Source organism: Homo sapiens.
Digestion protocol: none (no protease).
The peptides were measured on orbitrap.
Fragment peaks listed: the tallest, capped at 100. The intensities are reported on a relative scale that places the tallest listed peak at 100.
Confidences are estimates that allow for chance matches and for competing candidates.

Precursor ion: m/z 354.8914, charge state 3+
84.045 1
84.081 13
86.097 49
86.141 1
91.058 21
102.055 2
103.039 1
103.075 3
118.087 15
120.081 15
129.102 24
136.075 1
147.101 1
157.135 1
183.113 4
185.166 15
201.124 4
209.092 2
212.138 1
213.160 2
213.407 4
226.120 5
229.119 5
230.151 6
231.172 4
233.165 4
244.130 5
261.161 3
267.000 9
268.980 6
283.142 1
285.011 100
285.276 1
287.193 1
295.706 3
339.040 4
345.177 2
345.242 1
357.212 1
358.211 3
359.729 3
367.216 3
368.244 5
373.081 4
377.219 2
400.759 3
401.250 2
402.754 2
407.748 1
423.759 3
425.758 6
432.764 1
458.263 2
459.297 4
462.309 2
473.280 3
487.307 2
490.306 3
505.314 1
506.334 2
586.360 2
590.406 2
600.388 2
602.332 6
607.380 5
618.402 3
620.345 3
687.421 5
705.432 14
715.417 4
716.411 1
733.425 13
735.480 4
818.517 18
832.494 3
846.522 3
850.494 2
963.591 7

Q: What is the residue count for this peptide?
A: Peptide length = 9 residues.

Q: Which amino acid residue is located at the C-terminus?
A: V = valine.

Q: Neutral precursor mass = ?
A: Using (m/z − 1.00728) × 3, the mass is 1061.652 Da.

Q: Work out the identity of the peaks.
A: 118.09 -> y(1)+; 231.17 -> y(2)+; 506.33 -> y(4)+; 607.38 -> y(5)+; 735.48 -> y(6)+; 368.24 -> y(6)++; 425.76 -> y(7)++; 963.59 -> y(8)+; 213.16 -> b(2)+; 832.49 -> b(7)+; 359.73 -> y(6)-NH3++; 407.75 -> b(7)-H2O++; 185.17 -> a(2)+; 345.18 -> internal-DKT; 357.21 -> internal-LDK; 377.22 -> internal-TKF; 458.26 -> internal-LDKT; 490.31 -> internal-TKFL; 505.31 -> internal-KTKF; 84.08 -> imm K-NH3; 86.10 -> imm L/I; 120.08 -> imm F

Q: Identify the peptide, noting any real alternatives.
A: VLDKTKFLV
Probability correct: 99%

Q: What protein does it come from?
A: Microtubule-associated protein 1 light chain 3 beta 2 (MAP1LC3B2, A6NCE7), residues 46 to 54 (other genes whose proteins hold it: 2).

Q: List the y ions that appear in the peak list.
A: y1, y2, y4, y5, y6, y7 and y8.